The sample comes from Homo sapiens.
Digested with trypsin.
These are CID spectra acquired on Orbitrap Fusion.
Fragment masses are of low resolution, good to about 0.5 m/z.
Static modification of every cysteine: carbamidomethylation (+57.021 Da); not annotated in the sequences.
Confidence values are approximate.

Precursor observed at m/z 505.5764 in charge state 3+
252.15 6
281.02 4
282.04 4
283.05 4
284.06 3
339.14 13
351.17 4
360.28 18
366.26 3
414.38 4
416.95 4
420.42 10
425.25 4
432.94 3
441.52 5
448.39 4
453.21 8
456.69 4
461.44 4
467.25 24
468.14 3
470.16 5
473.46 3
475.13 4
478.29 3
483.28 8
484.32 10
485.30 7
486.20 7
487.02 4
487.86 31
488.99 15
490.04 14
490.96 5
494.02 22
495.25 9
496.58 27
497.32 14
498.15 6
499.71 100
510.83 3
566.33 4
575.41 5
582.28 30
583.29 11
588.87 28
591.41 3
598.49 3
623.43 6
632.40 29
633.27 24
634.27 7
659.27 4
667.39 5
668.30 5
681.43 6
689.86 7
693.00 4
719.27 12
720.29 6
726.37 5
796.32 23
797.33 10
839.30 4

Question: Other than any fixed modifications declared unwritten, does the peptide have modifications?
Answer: Yes, modified as follows: a heavy SILAC label on R1 and a heavy SILAC label on K12.

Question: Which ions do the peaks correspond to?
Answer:
252.15 → y2
339.14 → b3
360.28 → y6(2+)
366.26 → y3
467.25 → b7(2+)
495.25 → y4
499.71 → precursor-18(3+)
582.28 → y5
583.29 → y5 M+1
588.87 → y9(2+)
632.40 → b10(2+)
719.27 → y6
720.29 → y6 M+1
796.32 → b6
797.33 → b6 M+1

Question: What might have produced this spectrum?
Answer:
1. R(+10)GDFFYHSENPK(+8) - 99%

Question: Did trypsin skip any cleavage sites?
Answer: Zero.

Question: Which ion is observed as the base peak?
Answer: m/z 499.71 = precursor-18(3+); the whole peptide after loss of water.

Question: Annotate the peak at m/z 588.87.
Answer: The peak at m/z 588.87 is assigned to y9(2+), which represents the last 9 residues (FFYHSENPK), charge 2+.